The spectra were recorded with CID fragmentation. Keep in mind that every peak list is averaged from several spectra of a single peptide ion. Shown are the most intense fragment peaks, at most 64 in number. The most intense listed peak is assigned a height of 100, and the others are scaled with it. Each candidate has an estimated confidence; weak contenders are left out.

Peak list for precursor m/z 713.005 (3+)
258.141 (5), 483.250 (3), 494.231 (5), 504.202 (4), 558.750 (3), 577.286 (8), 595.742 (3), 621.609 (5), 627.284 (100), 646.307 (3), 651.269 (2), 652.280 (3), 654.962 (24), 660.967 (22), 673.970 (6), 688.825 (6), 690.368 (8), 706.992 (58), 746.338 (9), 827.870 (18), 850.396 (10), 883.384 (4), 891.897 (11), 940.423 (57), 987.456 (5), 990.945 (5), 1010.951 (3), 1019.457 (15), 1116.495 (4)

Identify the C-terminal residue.
Arginine, R.

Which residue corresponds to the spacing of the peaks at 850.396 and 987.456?
The interval measures 137.060 and matches histidine (H), residue mass 137.059.

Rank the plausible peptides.
VGTPQYDFIEHC(cam)LSTVDR
Match probability: 99%

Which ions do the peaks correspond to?
627.284  y15+++
706.992  prec-H2O+++
940.423  y15++
660.967  y16+++
827.870  y13++
1019.457  y17++
891.897  y14++
850.396  y7
746.338  y12++
690.368  y6
577.286  y5
688.825  y11++
258.141  b3
990.945  y16++
987.456  y8
494.231  y8++
883.384  y14-NH3++
504.202  internal-PQYD
1116.495  y9
558.750  y9++
646.307  b6
1010.951  y17-NH3++
483.250  b5
651.269  internal-PQYDF